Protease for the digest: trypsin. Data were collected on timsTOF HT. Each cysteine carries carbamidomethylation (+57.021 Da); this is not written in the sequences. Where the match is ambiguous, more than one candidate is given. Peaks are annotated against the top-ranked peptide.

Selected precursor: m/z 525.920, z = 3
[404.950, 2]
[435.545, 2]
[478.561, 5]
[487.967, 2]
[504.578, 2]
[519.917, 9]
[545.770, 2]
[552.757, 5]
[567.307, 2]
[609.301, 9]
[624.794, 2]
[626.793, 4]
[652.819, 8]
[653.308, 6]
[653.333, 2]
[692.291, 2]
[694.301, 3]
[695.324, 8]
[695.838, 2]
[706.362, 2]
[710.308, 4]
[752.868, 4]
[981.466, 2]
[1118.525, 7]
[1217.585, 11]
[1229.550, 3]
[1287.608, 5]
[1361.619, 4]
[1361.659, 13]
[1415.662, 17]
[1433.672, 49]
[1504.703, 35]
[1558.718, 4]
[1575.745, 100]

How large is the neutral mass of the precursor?
M = (m/z − 1.00728) × 3 = 1574.738 Da.

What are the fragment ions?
{"435.545": "y11 3+", "478.561": "y12 3+", "519.917": "parent-H2O 3+", "552.757": "y9 2+", "609.301": "y10 2+", "626.793": "b11 2+", "652.819": "y11 2+", "692.291": "y6-H2O", "695.324": "b12 2+", "710.308": "y6", "752.868": "y13 2+", "1217.585": "y10", "1287.608": "y11-NH3", "1415.662": "y12-H2O", "1433.672": "y12", "1504.703": "y13", "1575.745": "parent"}

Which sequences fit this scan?
1) AAESLKEHQEEHPA, 0.99